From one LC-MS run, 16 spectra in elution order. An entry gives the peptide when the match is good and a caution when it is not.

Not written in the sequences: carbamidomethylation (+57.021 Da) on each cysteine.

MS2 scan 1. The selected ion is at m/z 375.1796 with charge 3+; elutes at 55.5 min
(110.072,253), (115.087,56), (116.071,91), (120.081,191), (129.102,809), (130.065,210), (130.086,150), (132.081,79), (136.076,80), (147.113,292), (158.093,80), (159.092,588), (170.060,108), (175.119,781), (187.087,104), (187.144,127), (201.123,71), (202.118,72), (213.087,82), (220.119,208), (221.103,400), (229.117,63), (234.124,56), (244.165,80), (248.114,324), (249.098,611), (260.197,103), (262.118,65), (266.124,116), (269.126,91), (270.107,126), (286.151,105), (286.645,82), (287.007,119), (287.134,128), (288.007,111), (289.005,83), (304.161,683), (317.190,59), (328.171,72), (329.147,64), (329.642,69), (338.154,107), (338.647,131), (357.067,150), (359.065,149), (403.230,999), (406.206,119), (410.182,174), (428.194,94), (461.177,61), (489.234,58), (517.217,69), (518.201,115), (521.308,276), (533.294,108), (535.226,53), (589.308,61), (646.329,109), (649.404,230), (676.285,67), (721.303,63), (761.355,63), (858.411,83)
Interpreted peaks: Imm-H = 110.07, y1-17 = 158.09, Imm-W = 159.09, y1 = 175.12, internal VE-28 = 201.12, y3^2 = 202.12, internal PD = 213.09, internal VE = 229.12, b2-18 = 248.11, b2-17 = 249.10, b2 = 266.12, internal PDG = 270.11, y2-18 = 286.15, y4-17^2 = 286.65, y2-17 = 287.13, y2 = 304.16, y3 = 403.23, b4-17 = 461.18, y8-18^2 = 489.23, b5-18 = 517.22, b5-17 = 518.20, b5 = 535.23, y4 = 589.31, y5 = 646.33, b6 = 721.30, y6 = 761.36, y7 = 858.41
Top candidate: QHPDGWVER, almost certain, 99%
Molecular formula: C49H70N16O15
Precursor mass error: -3.3 ppm

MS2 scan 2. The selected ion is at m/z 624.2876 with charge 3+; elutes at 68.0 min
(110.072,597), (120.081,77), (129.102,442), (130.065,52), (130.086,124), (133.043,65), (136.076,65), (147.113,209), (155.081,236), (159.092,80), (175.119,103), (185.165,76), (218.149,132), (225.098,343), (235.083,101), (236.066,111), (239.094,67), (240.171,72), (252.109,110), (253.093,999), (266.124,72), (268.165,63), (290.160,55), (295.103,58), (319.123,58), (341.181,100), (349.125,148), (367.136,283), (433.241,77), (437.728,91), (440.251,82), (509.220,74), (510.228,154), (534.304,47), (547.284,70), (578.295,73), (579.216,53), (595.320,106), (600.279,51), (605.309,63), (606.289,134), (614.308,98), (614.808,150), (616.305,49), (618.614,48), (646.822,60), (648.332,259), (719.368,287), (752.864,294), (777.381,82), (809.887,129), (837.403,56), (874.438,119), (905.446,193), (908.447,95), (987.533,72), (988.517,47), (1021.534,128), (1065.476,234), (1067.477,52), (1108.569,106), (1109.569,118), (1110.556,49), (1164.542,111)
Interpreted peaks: Imm-H = 110.07, y1-18 = 129.10, y1-17 = 130.09, Imm-C(cam) = 133.04, y1 = 147.11, Imm-W = 159.09, y2 = 218.15, a2 = 225.10, b2-18 = 235.08, b2-17 = 236.07, internal HN = 252.11, b2 = 253.09, internal PDK = 341.18, b3-18 = 349.13, b3 = 367.14, y4 = 433.24, internal PDKV = 440.25, y5 = 547.28, b5 = 579.22, internal PDKVC = 600.28, prec-17^3 = 618.61, y11^2 = 646.82, y6 = 648.33, y7 = 719.37, y13^2 = 752.86, y14^2 = 809.89, y8 = 905.45, y9 = 1065.48, y10 = 1164.54
Top candidate: N[+0.9840]HNPDKVCWATNSQAK, almost certain, 98%
Molecular formula: C78H119N25O27S
Precursor mass error: -1.0 ppm

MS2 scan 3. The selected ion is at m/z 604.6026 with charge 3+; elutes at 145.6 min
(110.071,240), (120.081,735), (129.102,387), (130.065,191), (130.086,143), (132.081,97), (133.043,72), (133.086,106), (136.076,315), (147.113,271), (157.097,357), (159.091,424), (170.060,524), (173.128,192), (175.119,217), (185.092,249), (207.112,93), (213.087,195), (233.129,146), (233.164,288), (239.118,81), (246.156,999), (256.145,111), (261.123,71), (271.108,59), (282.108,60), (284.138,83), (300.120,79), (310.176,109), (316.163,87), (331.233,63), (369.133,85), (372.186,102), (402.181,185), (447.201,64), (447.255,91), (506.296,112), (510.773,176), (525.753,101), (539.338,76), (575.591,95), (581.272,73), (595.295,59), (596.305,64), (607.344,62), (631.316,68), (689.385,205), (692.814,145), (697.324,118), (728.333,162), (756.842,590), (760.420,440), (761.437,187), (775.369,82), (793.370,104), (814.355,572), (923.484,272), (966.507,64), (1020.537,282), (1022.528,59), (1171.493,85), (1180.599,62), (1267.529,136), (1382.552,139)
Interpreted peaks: Imm-F = 120.08, Imm-C(cam) = 133.04, Imm-Y = 136.08, a2 = 157.10, Imm-W = 159.09, y1 = 175.12, b2 = 185.09, internal PD = 213.09, y2 = 246.16, internal PW-28 = 256.15, b3-18 = 282.11, internal PW = 284.14, b3 = 300.12, y15^3 = 575.59, y5 = 581.27, y11^2 = 692.81, y6 = 728.33, y13^2 = 756.84, y14^2 = 814.36, y9 = 1171.49
Top candidate: SPDGAGRPWCFYGDAR, almost certain, 99%
Molecular formula: C79H110N24O24S
Precursor mass error: +0.8 ppm

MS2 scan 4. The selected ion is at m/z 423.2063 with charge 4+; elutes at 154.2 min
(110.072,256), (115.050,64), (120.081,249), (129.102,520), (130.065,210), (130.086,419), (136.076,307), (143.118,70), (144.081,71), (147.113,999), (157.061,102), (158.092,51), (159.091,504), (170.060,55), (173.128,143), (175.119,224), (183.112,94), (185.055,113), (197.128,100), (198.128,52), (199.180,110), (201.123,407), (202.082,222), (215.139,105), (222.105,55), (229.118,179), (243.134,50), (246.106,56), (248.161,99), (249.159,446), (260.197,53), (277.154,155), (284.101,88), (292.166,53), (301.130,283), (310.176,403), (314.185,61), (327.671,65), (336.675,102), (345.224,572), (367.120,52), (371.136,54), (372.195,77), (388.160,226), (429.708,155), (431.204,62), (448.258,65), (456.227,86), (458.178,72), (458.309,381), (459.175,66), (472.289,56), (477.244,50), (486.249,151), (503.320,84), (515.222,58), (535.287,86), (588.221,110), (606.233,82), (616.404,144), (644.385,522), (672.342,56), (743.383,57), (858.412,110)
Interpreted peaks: Imm-H = 110.07, y1-18 = 129.10, y1-17 = 130.09, Imm-Y = 136.08, y1 = 147.11, Imm-W = 159.09, y2 = 248.16, b2 = 301.13, y5-18^2 = 327.67, y5^2 = 336.68, y6^2 = 372.20, b3 = 388.16, y7^2 = 429.71, y8-18^2 = 477.24, y8^2 = 486.25, y4 = 535.29, b5-18 = 588.22, b5 = 606.23, y5 = 672.34, y6 = 743.38, y7 = 858.41
Top candidate: YHSMSLLDAHTWTK, almost certain, 99%
Molecular formula: C76H112N20O22S
Precursor mass error: -1.2 ppm

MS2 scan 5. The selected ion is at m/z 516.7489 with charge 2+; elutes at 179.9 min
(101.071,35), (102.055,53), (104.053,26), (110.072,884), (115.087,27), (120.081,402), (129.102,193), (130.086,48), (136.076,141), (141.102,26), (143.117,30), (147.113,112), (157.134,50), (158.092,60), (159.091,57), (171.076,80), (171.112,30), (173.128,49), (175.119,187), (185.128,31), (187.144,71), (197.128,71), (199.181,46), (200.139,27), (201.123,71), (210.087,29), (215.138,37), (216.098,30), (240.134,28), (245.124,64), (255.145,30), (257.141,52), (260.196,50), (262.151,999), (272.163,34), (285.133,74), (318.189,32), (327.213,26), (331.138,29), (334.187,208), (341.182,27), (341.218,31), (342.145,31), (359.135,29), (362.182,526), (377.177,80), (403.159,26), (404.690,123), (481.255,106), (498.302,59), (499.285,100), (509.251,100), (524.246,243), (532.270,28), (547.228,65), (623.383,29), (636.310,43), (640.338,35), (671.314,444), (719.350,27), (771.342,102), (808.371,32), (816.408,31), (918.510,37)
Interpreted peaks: Imm-Q = 101.07, Imm-H = 110.07, Imm-F = 120.08, y1-17 = 158.09, y1 = 175.12, a2 = 197.13, y2-17 = 245.12, internal HF-28 = 257.14, y2 = 262.15, internal HF = 285.13, a3 = 334.19, b3 = 362.18, y3 = 377.18, y6^2 = 404.69, a4 = 481.26, b4 = 509.25, y4 = 524.25, internal HFFD = 547.23, y5 = 671.31, b6 = 771.34, y6 = 808.37
Top candidate: [-17.0265]-QLHFFDSR, almost certain, 99%
Molecular formula: C48H65N13O13
Precursor mass error: +0.7 ppm

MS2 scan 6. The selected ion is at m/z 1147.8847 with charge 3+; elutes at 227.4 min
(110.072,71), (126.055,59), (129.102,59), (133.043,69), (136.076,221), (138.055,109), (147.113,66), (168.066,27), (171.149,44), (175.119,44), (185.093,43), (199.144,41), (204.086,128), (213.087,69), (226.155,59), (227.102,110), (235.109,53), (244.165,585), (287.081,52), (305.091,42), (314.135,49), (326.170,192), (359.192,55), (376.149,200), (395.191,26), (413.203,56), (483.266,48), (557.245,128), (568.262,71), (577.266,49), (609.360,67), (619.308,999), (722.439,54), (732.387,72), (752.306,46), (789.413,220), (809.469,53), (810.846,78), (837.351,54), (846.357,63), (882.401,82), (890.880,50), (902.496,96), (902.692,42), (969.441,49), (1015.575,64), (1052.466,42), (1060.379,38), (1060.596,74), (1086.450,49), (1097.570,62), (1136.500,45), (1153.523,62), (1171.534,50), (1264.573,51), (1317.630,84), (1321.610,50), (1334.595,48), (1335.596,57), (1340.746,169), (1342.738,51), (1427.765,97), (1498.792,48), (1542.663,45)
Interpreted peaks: Imm-H = 110.07, y1-18 = 129.10, Imm-C(cam) = 133.04, Imm-Y = 136.08, y1 = 147.11, internal SP = 185.09, internal PD = 213.09, y2-18 = 226.16, internal PE = 227.10, internal AY = 235.11, y2 = 244.17, internal CGS-18 = 287.08, internal CGS = 305.09, internal SPE = 314.14, internal PDL = 326.17, y3 = 359.19, internal YPD = 376.15, internal PDLS = 413.20, b5 = 557.25, b11-18^2 = 577.27, internal PEVLLG = 609.36, y5 = 619.31, y6 = 732.39, b7-17 = 752.31, y7 = 789.41, b15-18^2 = 810.85, b16-18^2 = 846.36, b8 = 882.40, b17^2 = 890.88, y8 = 902.50, b9 = 969.44, y9 = 1015.58, b10-18 = 1052.47, b11-18 = 1153.52, b11 = 1171.53, b12 = 1334.60, b12 13C = 1335.60, y12 = 1340.75, y13 = 1427.77, y14 = 1498.79
Top candidate: QAHGYPDLSTTYCGSAAYASPEVLLGIPYDPK, almost certain, 99%
Molecular formula: C155H229N37O50S
Precursor mass error: +2.6 ppm

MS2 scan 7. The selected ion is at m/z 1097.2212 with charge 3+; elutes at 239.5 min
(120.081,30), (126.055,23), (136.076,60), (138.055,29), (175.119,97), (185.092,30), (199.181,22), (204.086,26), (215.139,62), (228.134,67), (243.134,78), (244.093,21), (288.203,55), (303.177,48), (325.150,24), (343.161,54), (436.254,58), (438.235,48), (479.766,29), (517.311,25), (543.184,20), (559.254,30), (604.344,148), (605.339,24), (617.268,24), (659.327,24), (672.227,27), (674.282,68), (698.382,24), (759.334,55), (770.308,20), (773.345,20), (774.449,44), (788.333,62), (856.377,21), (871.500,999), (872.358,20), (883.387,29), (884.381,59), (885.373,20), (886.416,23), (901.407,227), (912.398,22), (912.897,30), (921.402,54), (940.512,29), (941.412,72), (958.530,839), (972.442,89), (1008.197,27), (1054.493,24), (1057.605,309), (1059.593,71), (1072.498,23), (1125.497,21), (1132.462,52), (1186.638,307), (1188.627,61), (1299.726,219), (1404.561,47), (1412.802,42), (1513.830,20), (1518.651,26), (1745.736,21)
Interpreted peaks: y1 = 175.12, internal SP = 185.09, internal TL = 215.14, b2 = 228.13, internal LE = 243.13, internal QD = 244.09, y2 = 303.18, b3-18 = 325.15, b3 = 343.16, y8^2 = 436.25, y9^2 = 479.77, y4 = 517.31, y5 = 604.34, y13-17^2 = 698.38, b7-18 = 770.31, y7 = 774.45, b7 = 788.33, y8 = 871.50, b8-18 = 883.39, b8-17 = 884.38, b8 = 901.41, y9-18 = 940.51, y9 = 958.53, b9 = 972.44, y10 = 1057.61, b10 = 1132.46, y11 = 1186.64, y12 = 1299.73, b13 = 1404.56, y13 = 1412.80, y14 = 1513.83
Top candidate: VQDN[+0.9840]GCLIACGSQLGTTTLLEVSPGLSTLQR, almost certain, 99%
Molecular formula: C137H233N39O50S2
Precursor mass error: +2.7 ppm

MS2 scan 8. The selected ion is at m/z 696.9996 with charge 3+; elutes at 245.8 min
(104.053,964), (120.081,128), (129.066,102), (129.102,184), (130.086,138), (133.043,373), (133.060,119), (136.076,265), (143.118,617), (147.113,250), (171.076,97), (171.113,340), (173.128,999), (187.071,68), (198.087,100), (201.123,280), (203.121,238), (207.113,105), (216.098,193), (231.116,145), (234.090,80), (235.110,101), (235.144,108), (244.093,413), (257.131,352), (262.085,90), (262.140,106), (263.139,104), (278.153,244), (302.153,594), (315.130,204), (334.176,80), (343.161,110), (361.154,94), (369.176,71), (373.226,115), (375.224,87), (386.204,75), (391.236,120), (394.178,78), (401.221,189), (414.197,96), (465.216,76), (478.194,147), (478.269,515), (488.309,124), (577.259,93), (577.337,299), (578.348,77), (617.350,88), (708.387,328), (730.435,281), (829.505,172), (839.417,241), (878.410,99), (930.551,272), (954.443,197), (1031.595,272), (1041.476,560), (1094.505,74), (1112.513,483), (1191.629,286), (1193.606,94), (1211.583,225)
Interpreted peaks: Imm-M = 104.05, y1-18 = 129.10, y1-17 = 130.09, Imm-Y = 136.08, a2 = 143.12, y1 = 147.11, b2 = 171.11, internal SL-28 = 173.13, internal AN[+0.9840] = 187.07, internal SL = 201.12, internal MV-28 = 203.12, internal N[+0.9840]Q-28 = 216.10, internal MV = 231.12, internal VY-28 = 235.14, internal N[+0.9840]Q = 244.09, internal VY = 263.14, y2 = 278.15, b3 = 302.15, internal AN[+0.9840]Q = 315.13, internal VYA = 334.18, internal N[+0.9840]QV = 343.16, y3-18 = 373.23, internal QVAS = 386.20, y3 = 391.24, internal MVY = 394.18, b4 = 401.22, internal AN[+0.9840]QV = 414.20, internal MVYA = 465.22, internal YAN[+0.9840]Q = 478.19, y4 = 478.27, y5 = 577.34, y7 = 839.42, b8 = 878.41, y8 = 954.44, y9 = 1041.48, y10-18 = 1094.51, y10 = 1112.51, y11 = 1211.58
Top candidate: GLMVYAN[+0.9840]QVASDMMVSLMK, more likely than not, 70%; else GLMVYANQ[+0.9840]VASDMMVSLMK, less likely, 25%
Too few site-determining ions to place the modification firmly.

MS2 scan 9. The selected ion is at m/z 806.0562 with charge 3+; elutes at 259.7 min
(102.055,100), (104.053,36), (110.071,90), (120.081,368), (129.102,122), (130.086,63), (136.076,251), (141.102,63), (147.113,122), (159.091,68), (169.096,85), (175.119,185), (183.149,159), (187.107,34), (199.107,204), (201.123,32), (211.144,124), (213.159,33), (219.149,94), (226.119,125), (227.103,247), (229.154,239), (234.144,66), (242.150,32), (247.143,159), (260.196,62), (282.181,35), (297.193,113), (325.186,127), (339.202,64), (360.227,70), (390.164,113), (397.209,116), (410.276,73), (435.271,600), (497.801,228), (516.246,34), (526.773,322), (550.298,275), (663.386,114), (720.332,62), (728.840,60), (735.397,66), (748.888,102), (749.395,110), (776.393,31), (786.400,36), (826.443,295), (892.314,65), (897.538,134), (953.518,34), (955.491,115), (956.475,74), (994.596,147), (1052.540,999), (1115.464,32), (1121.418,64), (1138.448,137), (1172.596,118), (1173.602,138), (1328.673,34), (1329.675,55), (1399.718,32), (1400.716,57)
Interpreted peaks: Imm-E = 102.06, Imm-M = 104.05, Imm-F = 120.08, Imm-Y = 136.08, y1 = 175.12, internal IP-28 = 183.15, internal PE-28 = 199.11, internal IP = 211.14, a2 = 219.15, internal PE = 227.10, b2 = 247.14, b3 = 360.23, internal PEY = 390.16, y3 = 435.27, y8^2 = 526.77, y4 = 550.30, y5 = 663.39, b6 = 720.33, y6 = 826.44, y7 = 955.49, y8 = 1052.54, b9-17 = 1121.42, b9 = 1138.45
Top candidate: VFIMDNCEELIPEYLN[+0.9840]FIR, almost certain, 99%
Molecular formula: C110H166N24O33S2
Precursor mass error: -0.9 ppm

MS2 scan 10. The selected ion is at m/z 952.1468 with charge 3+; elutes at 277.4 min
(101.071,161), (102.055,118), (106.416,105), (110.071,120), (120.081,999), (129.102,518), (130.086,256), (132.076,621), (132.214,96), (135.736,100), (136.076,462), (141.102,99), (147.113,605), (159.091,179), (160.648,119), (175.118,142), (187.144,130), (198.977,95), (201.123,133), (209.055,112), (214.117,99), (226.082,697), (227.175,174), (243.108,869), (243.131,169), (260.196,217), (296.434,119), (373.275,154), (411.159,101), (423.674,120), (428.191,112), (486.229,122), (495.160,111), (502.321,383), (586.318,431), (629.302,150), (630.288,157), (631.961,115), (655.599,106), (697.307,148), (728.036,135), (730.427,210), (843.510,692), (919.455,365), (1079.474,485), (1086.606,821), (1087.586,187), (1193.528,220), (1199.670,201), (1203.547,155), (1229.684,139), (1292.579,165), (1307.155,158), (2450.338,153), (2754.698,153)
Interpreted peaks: Imm-Q = 101.07, Imm-E = 102.06, Imm-F = 120.08, y1-18 = 129.10, y1-17 = 130.09, Imm-Y = 136.08, y1 = 147.11, y3^2 = 187.14, internal SL = 201.12, b2-17 = 226.08, internal LL = 227.18, b2 = 243.11, internal EL = 243.13, y2 = 260.20, y3 = 373.28, b4-17 = 411.16, b4 = 428.19, y4 = 502.32, y6 = 730.43, y7 = 843.51, b8 = 919.46, y9 = 1086.61, y10 = 1199.67
Top candidate: NQNASLYKDCVFNTLNELEVELLK, highly likely, 90%
Molecular formula: C125H200N32O42S
Precursor mass error: -1.2 ppm

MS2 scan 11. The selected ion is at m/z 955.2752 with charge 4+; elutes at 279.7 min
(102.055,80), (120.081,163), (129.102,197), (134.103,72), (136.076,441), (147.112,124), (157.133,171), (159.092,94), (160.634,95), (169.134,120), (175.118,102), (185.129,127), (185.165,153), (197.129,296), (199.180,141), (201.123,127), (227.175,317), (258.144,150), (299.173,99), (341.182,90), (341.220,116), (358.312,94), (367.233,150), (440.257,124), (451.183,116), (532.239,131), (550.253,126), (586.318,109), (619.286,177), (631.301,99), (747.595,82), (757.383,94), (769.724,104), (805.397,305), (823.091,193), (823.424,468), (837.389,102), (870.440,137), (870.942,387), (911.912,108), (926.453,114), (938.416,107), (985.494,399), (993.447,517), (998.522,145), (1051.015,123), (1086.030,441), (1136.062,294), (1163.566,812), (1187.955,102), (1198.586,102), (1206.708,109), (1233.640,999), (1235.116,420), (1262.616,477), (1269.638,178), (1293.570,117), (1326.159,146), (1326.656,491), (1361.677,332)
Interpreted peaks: Imm-E = 102.06, a2 = 157.13, y1 = 175.12, b2 = 185.13, internal LSG = 258.14, internal LNA = 299.17, internal LLN = 341.22, b4-18 = 367.23, y4 = 440.26, y7 = 757.38, y16^2 = 870.44, y9 = 998.52, y20^2 = 1086.03, y23^2 = 1233.64, y25^2 = 1326.16
Top candidate: ALLSSLSGLVLLNAPVVAMTQGPHDVHVQIETSPPAR, highly likely, 90%
Molecular formula: C169H281N47O51S
Precursor mass error: +4.1 ppm

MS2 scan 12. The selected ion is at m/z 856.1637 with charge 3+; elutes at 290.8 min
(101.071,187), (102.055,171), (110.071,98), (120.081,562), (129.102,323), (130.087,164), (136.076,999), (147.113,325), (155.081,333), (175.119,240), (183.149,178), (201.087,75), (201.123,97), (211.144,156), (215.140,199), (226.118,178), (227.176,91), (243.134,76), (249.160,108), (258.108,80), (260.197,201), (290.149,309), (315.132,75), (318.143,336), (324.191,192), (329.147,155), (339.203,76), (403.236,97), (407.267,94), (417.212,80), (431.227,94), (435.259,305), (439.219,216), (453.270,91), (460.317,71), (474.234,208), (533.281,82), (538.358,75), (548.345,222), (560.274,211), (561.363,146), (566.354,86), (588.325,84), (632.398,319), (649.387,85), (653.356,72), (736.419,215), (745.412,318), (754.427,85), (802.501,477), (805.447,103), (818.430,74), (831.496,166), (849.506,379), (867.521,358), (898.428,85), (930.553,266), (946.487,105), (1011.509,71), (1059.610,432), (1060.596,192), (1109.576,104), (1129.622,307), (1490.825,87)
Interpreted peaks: Imm-Q = 101.07, a1 = 102.06, y1-18 = 129.10, y1-17 = 130.09, Imm-Y = 136.08, y1 = 147.11, internal PG = 155.08, internal PI-28 = 183.15, internal SL = 201.12, internal PI = 211.14, internal LT = 215.14, internal IL = 227.18, internal LE = 243.13, internal EQ = 258.11, y2 = 260.20, internal EQG = 315.13, internal PGY = 318.14, internal LPGY = 431.23, b4-18 = 435.26, b4 = 453.27, y4 = 460.32, a5 = 538.36, b5-18 = 548.35, internal PGYLE = 560.27, y5 = 561.36, b5 = 566.35, y6 = 632.40, b6-18 = 649.39, b7-18 = 736.42, y14^2 = 745.41, b7 = 754.43, y8 = 802.50, b8-18 = 849.51, b8 = 867.52, y9 = 930.55, y10 = 1059.61
Top candidate: EPILLTSLPLPGYLEQGIATSLIK, almost certain, 98%
Molecular formula: C120H200N26O35
Precursor mass error: +0.9 ppm

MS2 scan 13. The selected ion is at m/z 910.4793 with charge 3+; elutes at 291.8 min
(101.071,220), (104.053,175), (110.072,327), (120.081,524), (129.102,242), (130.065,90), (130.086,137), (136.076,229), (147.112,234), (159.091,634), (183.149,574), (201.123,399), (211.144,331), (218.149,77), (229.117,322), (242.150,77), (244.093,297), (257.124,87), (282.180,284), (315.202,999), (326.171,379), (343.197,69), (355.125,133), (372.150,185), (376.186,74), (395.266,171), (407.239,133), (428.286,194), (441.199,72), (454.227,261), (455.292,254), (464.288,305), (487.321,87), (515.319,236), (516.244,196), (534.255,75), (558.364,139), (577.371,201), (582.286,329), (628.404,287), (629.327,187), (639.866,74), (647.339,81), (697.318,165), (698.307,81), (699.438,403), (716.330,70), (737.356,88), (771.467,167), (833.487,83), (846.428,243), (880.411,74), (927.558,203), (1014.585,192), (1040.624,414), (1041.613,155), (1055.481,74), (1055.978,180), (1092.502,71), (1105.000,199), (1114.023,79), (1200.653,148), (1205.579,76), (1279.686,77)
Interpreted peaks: Imm-Q = 101.07, Imm-M = 104.05, Imm-F = 120.08, y1-18 = 129.10, y1-17 = 130.09, y1 = 147.11, internal PL-28 = 183.15, a2 = 201.12, internal PL = 211.14, y2 = 218.15, b2 = 229.12, internal LQ = 242.15, internal DQ = 244.09, internal QQ = 257.12, internal PLA = 282.18, y3 = 315.20, internal DPL = 326.17, internal TLQ = 343.20, internal DQQ = 372.15, b3 = 376.19, internal PLAL = 395.27, y4 = 428.29, internal DPLD = 441.20, internal PLDQ = 454.23, y9^2 = 455.29, y5 = 515.32, b5-18 = 516.24, b5 = 534.26, internal PLDQQ = 582.29, y6 = 628.40, b6-18 = 629.33, y12-18^2 = 639.87, b6 = 647.34, y7 = 699.44, b8 = 846.43, y10 = 1040.62, b11 = 1205.58
Top candidate: DLFGTLQAFDPLDQQMPLALSLPAK, almost certain, 99%
Molecular formula: C125H197N29O37S
Precursor mass error: +0.5 ppm

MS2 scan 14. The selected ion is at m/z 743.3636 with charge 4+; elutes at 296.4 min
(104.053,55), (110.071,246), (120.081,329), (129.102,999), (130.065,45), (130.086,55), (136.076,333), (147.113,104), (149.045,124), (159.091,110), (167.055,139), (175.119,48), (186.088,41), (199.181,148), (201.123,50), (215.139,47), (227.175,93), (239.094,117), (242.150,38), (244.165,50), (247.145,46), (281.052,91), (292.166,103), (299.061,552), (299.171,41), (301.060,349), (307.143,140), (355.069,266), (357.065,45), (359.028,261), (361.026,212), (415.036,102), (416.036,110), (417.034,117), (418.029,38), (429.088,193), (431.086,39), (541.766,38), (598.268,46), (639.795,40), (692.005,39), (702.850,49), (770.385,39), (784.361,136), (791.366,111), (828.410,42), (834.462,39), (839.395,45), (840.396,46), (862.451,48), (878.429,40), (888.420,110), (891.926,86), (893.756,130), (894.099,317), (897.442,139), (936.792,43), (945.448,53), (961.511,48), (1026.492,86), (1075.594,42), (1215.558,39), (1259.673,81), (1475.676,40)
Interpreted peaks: Imm-H = 110.07, Imm-F = 120.08, y1-18 = 129.10, y1-17 = 130.09, Imm-Y = 136.08, y1 = 147.11, b2 = 292.17, internal GQL = 299.17, y2 = 307.14, b9^2 = 541.77, y4 = 598.27, b18^3 = 692.01, y6 = 784.36, y23^3 = 893.76, y23^3 13C = 894.10, y7 = 897.44, y8 = 1026.49
Top candidate: YKGSVEFRN[+0.9840]GQLVVDNHEISVYQCK, about even, 60%; else YKGSVEFRNGQLVVDN[+0.9840]HEISVYQCK, less likely, 25%; else something unlisted, less likely, 15%
Too few site-determining ions to place the modification firmly.

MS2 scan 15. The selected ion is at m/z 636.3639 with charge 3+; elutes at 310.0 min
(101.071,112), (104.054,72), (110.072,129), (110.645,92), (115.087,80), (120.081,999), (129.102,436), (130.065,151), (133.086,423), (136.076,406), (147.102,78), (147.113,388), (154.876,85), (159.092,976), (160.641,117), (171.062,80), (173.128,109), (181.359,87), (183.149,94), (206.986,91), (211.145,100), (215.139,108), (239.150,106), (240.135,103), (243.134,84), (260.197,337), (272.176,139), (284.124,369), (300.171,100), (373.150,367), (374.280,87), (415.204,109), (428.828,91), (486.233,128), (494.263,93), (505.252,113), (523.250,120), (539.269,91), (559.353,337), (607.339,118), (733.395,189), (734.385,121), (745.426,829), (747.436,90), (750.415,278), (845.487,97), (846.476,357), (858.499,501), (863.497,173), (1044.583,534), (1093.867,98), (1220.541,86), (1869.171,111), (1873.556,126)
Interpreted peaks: a1 = 101.07, b2-18^2 = 120.08, y1-18 = 129.10, y1 = 147.11, Imm-W = 159.09, internal PL-28 = 183.15, internal PL = 211.15, b2-18 = 239.15, b2-17 = 240.14, y2 = 260.20, internal IW-28 = 272.18, internal PAD = 284.12, internal IW = 300.17, internal ADW = 373.15, internal WLAD = 486.23, internal PADPL = 494.26, b5-17 = 523.25, y4 = 559.35, b7-17 = 733.40, y6 = 745.43, b7 = 750.42, b8-18 = 845.49, b8-17 = 846.48, y7 = 858.50, b8 = 863.50, y8 = 1044.58
Top candidate: QKPADPLIWLADWLLK, highly likely, 90%
Molecular formula: C93H143N21O22
Precursor mass error: -0.9 ppm

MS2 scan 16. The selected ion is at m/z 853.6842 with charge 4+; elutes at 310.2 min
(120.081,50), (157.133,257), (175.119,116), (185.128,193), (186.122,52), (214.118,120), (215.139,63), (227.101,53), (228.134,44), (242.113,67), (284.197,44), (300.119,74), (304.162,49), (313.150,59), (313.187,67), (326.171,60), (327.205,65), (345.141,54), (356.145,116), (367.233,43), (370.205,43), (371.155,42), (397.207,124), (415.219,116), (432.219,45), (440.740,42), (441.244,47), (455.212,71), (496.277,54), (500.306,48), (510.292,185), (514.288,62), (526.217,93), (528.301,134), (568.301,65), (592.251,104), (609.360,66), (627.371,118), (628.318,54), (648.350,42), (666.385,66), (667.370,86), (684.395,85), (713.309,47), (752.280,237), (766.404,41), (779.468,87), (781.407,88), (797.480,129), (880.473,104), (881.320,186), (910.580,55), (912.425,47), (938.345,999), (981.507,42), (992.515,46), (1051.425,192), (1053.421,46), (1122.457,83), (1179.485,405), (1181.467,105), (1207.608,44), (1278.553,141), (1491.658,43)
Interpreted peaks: a2 = 157.13, y1 = 175.12, b2 = 185.13, internal VN-28 = 186.12, internal VN = 214.12, internal TL = 215.14, internal PE = 227.10, internal VGA = 228.13, internal GLL = 284.20, y2 = 304.16, internal VNV = 313.19, internal TDQ = 345.14, internal PEE = 356.15, internal NVVG = 370.21, b4-18 = 397.21, b4 = 415.22, y3 = 432.22, internal PEEV = 455.21, a5 = 500.31, b5-18 = 510.29, y8^2 = 526.22, b5 = 528.30, internal PEEVL = 568.30, y4 = 592.25, b6-18 = 609.36, b6 = 627.37, b7-18 = 666.39, b7 = 684.40, y5 = 752.28, b8-18 = 779.47, b8 = 797.48, y6 = 881.32, y7 = 938.35, y8 = 1051.43, y9 = 1122.46, y10 = 1179.49, y11 = 1278.55, y13 = 1491.66
Top candidate: AIETLVGLLTDQPEEVLVNVVGALGECCQER, almost certain, 99%
Molecular formula: C145H243N39O51S2
Precursor mass error: +0.5 ppm

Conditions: In terms of species, the sample is from Homo sapiens. Experimental condition: material: ejaculated spermatozoa. The proteins had been digested by trypsin. Fragmentation method: HCD.